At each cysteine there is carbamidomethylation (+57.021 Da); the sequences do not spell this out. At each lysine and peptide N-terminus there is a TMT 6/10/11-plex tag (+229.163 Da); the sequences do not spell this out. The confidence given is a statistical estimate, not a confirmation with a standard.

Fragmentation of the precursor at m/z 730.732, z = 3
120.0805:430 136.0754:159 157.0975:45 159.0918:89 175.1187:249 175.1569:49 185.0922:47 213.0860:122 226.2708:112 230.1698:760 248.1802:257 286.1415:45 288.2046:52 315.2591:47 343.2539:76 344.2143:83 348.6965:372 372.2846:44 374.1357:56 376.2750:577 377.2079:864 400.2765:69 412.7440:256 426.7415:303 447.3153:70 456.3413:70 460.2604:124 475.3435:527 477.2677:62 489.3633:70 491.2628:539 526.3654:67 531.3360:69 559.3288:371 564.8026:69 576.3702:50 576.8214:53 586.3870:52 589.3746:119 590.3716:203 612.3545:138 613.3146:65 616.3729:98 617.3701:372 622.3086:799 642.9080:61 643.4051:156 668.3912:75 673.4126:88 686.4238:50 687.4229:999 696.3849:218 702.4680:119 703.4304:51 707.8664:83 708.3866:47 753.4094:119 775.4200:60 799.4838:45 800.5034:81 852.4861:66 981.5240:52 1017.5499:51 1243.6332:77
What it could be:
* ETVHGVEFDFIPDVK: confident, 99%
Mods: only the fixed ones; Elemental formula: C96[13C]8H158N20[15N]2O29; Source protein: Phosphoserine aminotransferase (PSAT1, Q9Y617); Location: 155-169; Species: Homo sapiens; Measured neutral mass: 2189.174 Da; Cleavage: one end was not made by the enzyme
Identified fragments: Imm-F = 120.0805; int GV = 157.0975; int PD-CO = 185.0922; int PD = 213.0860; intact tag = 230.1698; int GVE = 286.1415; y4++ = 344.2143; b4++ = 348.6965; y1 = 376.2750; b5++ = 377.2079; b6++ = 426.7415; b2 = 460.2604; y2 = 475.3435; b7++ = 491.2628; a3 = 531.3360; b3 = 559.3288; b8++ = 564.8026; y3 = 590.3716; b9++ = 622.3086; a4 = 668.3912; y4 = 687.4229; b4 = 696.3849; b5 = 753.4094; y5 = 800.5034; b6 = 852.4861; b7 = 981.5240

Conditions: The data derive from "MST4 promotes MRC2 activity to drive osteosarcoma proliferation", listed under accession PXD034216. Sample species: Homo sapiens. Sample details: strain: SaOS-2; material: osteosarcoma cells; tmt mix: MST4 overexpression and empty vector control, three replicates each. Proteolysis: trypsin. These are HCD spectra acquired on Orbitrap Fusion.